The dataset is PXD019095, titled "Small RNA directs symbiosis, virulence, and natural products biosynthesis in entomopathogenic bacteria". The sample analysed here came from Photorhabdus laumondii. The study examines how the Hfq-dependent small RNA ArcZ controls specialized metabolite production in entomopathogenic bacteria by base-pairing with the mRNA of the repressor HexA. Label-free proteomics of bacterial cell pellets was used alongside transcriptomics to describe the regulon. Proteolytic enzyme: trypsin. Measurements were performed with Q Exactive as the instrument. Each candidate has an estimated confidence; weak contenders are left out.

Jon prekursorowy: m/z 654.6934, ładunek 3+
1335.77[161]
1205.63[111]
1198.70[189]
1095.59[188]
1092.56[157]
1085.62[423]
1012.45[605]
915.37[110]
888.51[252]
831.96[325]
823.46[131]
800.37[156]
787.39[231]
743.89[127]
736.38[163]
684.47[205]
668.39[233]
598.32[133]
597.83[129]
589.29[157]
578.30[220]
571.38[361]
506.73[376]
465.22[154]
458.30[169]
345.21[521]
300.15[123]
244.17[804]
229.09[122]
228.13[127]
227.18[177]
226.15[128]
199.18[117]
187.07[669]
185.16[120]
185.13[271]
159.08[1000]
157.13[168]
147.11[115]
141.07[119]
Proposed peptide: DALNNVHISGEQILITPK (0.99)
Modified residues: none | Precursor mass error: +0.1 ppm | Matched intensity: 70% | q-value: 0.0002 | Protein's organism: Photorhabdus laumondii | Precursor neutral mass: 1961.058 Da | Order not fixed by the main ion series: D1-A2, N4-V6, S9-Q12
Peak annotations: 147.11 (y1), 244.17 (y2), 345.21 (y3), 458.30 (y4), 571.38 (y5), 684.47 (y6), 1085.62 (y10), 1198.70 (y11), 1335.77 (y12), 668.39 (y12^2+), 831.96 (y15^2+), 888.51 (y16^2+), 187.07 (b2), 300.15 (b3), 226.15 (y2-H2O), 823.46 (y15-NH3^2+), 743.89 (b14-H2O^2+), 159.08 (a2), 157.13 (int. AL-CO), 185.13 (int. AL), 199.18 (int. IL-CO), 227.18 (int. IL), 228.13 (int. LN), 229.09 (int. NN), 465.22 (int. NNVH)